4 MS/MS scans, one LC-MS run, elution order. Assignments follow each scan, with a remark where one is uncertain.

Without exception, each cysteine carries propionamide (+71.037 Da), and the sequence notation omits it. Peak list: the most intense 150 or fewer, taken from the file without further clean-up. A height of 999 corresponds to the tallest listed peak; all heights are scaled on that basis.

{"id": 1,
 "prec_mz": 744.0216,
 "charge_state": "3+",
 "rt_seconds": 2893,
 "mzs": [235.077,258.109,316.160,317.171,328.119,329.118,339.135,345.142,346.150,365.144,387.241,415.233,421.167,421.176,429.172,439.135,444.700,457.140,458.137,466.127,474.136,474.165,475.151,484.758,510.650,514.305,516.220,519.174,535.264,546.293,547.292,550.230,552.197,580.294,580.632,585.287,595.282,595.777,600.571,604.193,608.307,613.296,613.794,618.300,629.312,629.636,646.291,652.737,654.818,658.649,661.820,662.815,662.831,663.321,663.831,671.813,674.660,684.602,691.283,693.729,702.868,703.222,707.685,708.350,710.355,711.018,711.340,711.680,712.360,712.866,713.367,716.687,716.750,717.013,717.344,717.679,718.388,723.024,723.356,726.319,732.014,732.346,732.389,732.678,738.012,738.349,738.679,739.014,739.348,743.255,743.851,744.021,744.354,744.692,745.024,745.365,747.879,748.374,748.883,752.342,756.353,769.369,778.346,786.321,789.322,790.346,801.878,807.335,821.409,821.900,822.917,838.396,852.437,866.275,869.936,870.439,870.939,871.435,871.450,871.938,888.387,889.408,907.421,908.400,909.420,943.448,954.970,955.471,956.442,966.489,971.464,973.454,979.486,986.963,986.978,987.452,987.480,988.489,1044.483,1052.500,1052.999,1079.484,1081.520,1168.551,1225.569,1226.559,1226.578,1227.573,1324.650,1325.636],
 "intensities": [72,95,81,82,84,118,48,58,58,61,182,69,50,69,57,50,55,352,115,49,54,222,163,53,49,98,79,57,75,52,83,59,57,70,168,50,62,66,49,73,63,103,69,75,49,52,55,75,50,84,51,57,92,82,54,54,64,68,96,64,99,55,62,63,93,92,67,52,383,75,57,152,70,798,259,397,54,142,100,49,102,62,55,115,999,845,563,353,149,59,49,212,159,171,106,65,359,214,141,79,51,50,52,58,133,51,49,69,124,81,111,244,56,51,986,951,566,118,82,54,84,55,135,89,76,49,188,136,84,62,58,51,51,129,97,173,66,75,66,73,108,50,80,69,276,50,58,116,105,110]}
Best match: QESM[Oxidation]PFAVVGSDKEYQVN[Deamidated]GK - 90% or QESM[Oxidation]PFAVVGSDKEYQ[Deamidated]VNGK - 5%
Too few site-determining ions to place the modification firmly.
PTMs: oxidation on M4 and deamidation on N18; Monoisotopic mass: 2229.0260 Da; Bond coverage: 14 of 19
Marked peaks (best match):
ion	m/z
y5	546.29
y7	838.40
y8	966.49
y9	1081.52
y10	1168.55
y11	1225.57
y11(2+)	613.30
y12	1324.65
y12(2+)	662.82
y13(2+)	712.36
y14(2+)	747.88
y15(2+)	821.41
y16(2+)	869.94
y17(2+)	943.45
y18(2+)	986.96
b2	258.11
b3	345.14
b7	807.34
b17(2+)	956.44
y18-64(2+)	954.97
b3-17	328.12
b4-18	474.17
b4-17	475.15
b7-18	789.32
b8-18	888.39
b9-18	987.45
b10-18	1044.48
b14-18(2+)	752.34
precursor-18(3+)	738.01
precursor(3+)	744.02
int SM[Oxidation]	235.08
int PFAV	415.23
int EYQ	421.18
int PFAVV	514.31
y11(2+) isotope	613.79
y12(2+) isotope	663.32
y13(2+) isotope	712.87
y13(2+) 2nd isotope	713.37
precursor-18(3+) isotope	738.35
precursor-18(3+) 2nd isotope	738.68
precursor-18(3+) 3rd isotope	739.01
precursor(3+) isotope	744.35
precursor(3+) 2nd isotope	744.69
precursor(3+) 3rd isotope	745.02
y14(2+) isotope	748.37
y14(2+) 2nd isotope	748.88
y16(2+) isotope	870.44
y16(2+) 2nd isotope	870.94
y16(2+) 3rd isotope	871.44
y18-64(2+) isotope	955.47
y11 isotope	1226.58

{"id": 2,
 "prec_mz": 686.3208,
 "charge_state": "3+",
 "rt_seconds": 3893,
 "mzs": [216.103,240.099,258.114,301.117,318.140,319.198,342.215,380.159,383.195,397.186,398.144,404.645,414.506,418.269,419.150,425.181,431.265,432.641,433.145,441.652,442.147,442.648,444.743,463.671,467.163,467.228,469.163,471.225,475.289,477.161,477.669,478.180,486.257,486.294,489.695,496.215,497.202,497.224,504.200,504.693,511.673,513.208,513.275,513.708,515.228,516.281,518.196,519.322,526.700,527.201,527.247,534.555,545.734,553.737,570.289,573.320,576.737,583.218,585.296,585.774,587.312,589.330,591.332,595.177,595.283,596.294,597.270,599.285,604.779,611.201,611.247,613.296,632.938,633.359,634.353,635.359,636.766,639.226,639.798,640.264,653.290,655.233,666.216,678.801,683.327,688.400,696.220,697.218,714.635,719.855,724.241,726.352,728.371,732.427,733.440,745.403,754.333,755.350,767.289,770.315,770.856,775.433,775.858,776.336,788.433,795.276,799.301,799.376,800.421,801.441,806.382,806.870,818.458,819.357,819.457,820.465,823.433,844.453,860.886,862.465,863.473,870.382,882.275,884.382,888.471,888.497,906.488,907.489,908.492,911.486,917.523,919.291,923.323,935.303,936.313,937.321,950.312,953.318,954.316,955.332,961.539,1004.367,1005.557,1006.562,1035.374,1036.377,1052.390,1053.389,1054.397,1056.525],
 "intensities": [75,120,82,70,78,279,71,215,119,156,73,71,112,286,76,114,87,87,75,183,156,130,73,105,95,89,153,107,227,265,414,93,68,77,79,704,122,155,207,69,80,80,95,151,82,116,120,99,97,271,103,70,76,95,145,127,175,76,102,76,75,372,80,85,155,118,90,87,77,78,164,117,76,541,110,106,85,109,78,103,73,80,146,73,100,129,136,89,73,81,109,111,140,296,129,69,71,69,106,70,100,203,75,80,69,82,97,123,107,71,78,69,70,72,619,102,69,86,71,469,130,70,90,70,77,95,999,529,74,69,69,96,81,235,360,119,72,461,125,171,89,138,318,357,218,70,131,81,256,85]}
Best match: EQANAVSEAVVSSVNTVATK + an iron(III) ion in place of three protons (+52.911 Da) (site open) - 90%
Marked peaks:
ion	m/z
y3	319.20
y4	418.27
y6	633.36
y7	732.43
y8	819.46
y9	906.49
y10	1005.56
b8	882.28
b9	953.32
b10	1052.39
y8-18	801.44
y9-18	888.47
y9-18(2+)	444.74
b9-18	935.30
b10-17	1035.37
y8 isotope	820.47
y9 isotope	907.49
y9 2nd isotope	908.49
b9 isotope	954.32
y10 isotope	1006.56
b10-17 isotope	1036.38
b10 isotope	1053.39

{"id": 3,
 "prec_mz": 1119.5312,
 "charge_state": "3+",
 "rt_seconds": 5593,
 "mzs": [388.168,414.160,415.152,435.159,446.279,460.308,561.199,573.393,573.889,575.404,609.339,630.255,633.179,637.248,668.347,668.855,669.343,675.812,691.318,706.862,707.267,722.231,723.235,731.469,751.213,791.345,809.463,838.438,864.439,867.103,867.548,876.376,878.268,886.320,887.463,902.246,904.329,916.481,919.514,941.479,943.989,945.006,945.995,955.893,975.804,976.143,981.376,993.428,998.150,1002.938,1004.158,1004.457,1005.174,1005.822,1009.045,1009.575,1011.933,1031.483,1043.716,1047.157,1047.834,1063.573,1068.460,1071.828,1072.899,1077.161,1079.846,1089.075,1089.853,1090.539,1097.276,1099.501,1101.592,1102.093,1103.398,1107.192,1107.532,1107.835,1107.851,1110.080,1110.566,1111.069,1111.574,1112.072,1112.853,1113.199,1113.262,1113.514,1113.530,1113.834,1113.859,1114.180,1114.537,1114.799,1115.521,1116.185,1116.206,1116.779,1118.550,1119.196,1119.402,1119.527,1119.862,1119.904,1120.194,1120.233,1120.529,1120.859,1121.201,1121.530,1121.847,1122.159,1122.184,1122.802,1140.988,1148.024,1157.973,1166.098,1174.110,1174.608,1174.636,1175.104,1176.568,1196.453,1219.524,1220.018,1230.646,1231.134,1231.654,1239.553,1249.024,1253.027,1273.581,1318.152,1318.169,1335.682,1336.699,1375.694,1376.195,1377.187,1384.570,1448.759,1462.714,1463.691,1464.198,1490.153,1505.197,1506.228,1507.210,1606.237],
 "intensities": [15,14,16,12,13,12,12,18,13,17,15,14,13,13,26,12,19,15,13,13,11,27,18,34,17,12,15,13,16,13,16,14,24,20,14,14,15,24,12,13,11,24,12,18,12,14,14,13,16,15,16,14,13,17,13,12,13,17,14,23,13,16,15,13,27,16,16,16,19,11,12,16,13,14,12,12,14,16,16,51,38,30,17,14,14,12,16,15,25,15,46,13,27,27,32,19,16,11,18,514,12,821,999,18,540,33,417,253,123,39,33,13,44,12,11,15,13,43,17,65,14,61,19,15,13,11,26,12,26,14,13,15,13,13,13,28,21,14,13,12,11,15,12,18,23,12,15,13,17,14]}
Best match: ESESCDCLQGFQLTHSLGGGTGSGMGTLLISK at M+1 - 80% or ESESCDCLQGFQ[Deamidated]LTHSLGGGTGSGMGTLLISK - 5% or ESESCDCLQ[Deamidated]GFQLTHSLGGGTGSGMGTLLISK - 5%
Marked peaks (best match):
ion	m/z
y4	460.31
y5	573.39
y7	731.47
y9	919.51
y11	1063.57
y15	1335.68
y15(2+)	668.35
y16	1448.76
y19(2+)	887.46
y20(2+)	943.99
y23(2+)	1110.08
y24(2+)	1174.11
y25(2+)	1230.65
y30(3+)	1047.16
b6	722.23
b29(2+)	1505.20
b4-18	415.15
b7-18	878.27
precursor-17(3+)	1113.51
precursor(3+)	1119.20
b6 isotope	723.24
precursor(3+) isotope	1119.53
precursor(3+) 2nd isotope	1119.86
precursor(3+) 3rd isotope	1120.19
y24(2+) isotope	1174.61
y24(2+) 2nd isotope	1175.10

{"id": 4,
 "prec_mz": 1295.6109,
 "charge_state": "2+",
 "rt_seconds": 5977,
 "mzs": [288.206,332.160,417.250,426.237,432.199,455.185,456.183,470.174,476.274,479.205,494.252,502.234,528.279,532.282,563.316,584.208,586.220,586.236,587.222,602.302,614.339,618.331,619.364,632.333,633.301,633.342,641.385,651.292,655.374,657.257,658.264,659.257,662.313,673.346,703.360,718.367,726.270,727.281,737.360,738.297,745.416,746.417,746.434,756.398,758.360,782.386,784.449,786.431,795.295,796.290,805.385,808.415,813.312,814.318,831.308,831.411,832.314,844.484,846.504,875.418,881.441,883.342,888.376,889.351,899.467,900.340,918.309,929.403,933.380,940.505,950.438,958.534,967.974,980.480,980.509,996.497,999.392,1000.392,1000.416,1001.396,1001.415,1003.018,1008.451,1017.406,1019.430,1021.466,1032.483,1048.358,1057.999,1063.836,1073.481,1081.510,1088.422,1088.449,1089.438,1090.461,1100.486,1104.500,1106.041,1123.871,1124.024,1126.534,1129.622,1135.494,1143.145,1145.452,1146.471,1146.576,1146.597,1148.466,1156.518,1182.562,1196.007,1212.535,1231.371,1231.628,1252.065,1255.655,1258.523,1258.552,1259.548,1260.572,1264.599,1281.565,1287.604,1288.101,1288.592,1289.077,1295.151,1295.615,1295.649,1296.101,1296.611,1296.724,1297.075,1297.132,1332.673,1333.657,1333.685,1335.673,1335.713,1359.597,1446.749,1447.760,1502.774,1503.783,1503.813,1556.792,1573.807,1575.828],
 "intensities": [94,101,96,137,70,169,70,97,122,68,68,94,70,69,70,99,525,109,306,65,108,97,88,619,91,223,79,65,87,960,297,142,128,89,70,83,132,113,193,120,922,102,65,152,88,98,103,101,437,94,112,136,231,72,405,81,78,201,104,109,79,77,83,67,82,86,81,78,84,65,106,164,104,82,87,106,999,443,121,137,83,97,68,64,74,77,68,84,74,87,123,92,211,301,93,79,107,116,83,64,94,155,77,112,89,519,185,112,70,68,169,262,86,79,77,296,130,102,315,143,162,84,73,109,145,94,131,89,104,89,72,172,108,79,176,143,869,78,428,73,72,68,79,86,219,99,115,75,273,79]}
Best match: LN[Ammonia-loss]EDMACSVAGITSDANVLTNELR - 70%
Marked peaks:
ion	m/z
y2	288.21
y3	417.25
y5	632.33
y6	745.42
y7	844.48
y8	958.53
y11	1231.63
y12	1332.67
y14	1502.77
y15	1573.81
y19(2+)	1003.02
b4	455.19
b5	586.22
b6	657.26
b7	831.31
b9	1017.41
b10	1088.45
b11	1145.45
b12	1258.55
b13	1359.60
y5-18	614.34
y8-18	940.51
y15-17	1556.79
b8-18	900.34
b9-18	999.39
precursor(2+)	1295.62
b5 isotope	587.22
y5 isotope	633.34
b6 isotope	658.26
y6 isotope	746.42
b7 isotope	832.31
b9-18 isotope	1000.39
b9-18 2nd isotope	1001.40
b12 isotope	1259.55
y12 isotope	1333.69
y14 isotope	1503.78

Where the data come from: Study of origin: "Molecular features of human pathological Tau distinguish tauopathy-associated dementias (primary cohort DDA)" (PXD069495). organism=Homo sapiens. Sample conditions: material: cerebral cortex; clinical group: Alzheimer disease; extract: sarkosyl-insoluble fraction. Digestion: trypsin. These spectra were measured on timsTOF Pro.